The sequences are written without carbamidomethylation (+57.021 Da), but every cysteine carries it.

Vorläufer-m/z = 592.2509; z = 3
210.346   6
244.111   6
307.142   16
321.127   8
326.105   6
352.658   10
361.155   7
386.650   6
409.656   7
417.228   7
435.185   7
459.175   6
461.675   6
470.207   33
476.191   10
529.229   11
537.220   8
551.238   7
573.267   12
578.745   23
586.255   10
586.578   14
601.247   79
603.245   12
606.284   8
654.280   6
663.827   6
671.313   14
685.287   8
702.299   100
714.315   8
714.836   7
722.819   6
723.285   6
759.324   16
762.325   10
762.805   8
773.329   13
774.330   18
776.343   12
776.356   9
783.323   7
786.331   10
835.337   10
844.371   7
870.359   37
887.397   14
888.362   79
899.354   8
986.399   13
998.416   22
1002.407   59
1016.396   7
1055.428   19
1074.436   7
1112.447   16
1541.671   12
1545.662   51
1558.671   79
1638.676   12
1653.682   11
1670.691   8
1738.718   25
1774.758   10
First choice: SENKNEGQDATMYCK
Confidence: confident
Modified residues: only the fixed ones
Chemical formula: C70H111N21O29S2
Calculated monoisotopic mass: 1773.7298 Da
Precursor mass error: +0.6 ppm
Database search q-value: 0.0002
From protein: Neuroplastin (NPTN, Q9Y639)
Precursor neutral mass: 1773.731 Da
Residues the ladder does not order: K4-N5, C14-K15
Peak annotations:
* 307.142 = y2 +CK
* 470.207 = y3 +Y
* 601.247 = y4 +M
* 773.329 = y6 +AT
* 888.362 = y7 +D
* 722.819 = y12++
* 1558.671 = y13 +N
* 844.371 = y14++ +E
* 573.267 = b5
* 702.299 = b6 +E
* 759.324 = b7 +G
* 887.397 = b8 +Q
* 1002.407 = b9 +D
* 537.220 = b10++ +A
* 998.416 = y8-H2O
* 1670.691 = y14-NH3
* 835.337 = y14-H2O++
* 685.287 = b6-NH3
* 870.359 = b8-NH3
* 435.185 = b8-H2O++
* 1055.428 = b10-H2O
* 578.745 = b11-H2O++
* 586.255 = precursor-H2O+++
* 586.578 = precursor-NH3+++

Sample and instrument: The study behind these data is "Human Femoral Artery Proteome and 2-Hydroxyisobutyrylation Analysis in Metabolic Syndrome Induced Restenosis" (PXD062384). In terms of species, the sample is from Homo sapiens. Digestion of the proteins employed trypsin. Spectrometer: timsTOF Pro. Fragment peaks have been charge-reduced to 1+ wherever their charge could be determined.